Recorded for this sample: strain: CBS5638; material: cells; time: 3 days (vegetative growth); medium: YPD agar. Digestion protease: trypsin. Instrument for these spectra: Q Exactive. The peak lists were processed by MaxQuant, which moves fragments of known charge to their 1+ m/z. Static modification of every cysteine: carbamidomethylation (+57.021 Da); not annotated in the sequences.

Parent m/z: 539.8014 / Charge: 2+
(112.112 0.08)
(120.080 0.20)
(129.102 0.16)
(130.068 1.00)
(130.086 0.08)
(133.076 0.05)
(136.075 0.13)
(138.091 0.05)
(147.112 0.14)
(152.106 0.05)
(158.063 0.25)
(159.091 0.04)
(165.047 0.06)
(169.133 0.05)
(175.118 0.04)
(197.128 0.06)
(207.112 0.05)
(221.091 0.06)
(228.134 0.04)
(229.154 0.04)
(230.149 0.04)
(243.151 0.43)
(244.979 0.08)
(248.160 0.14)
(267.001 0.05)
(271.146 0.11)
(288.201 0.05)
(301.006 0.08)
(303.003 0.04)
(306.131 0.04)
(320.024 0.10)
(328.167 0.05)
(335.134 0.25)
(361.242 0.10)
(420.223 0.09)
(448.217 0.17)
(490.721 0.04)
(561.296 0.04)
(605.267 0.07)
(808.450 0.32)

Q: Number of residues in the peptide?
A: It has 9 residues.

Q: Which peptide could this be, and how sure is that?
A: (+26.02)-MLGYNIITK
Match confidence: 90%

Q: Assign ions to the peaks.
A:
- 129.102: y1-H2O
- 130.068: a1
- 130.086: y1-NH3
- 136.075: imm(Y)
- 147.112: y1
- 158.063: b1
- 221.091: int(GY)
- 228.134: int(NI)
- 229.154: y4-NH3^2
- 230.149: y2-H2O
- 243.151: a2
- 248.160: y2
- 271.146: b2
- 328.167: b3
- 335.134: int(GYN)
- 361.242: y3
- 448.217: int(LGYN)
- 605.267: b5
- 808.450: y7

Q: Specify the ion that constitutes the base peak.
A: That's a1 at m/z 130.068, in other words the first residue (M), charge 1+, minus CO.

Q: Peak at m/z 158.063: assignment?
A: That peak, m/z 158.063, is b1: the first residue (M), charge 1+.

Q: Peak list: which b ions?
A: b1, b2, b3 and b5.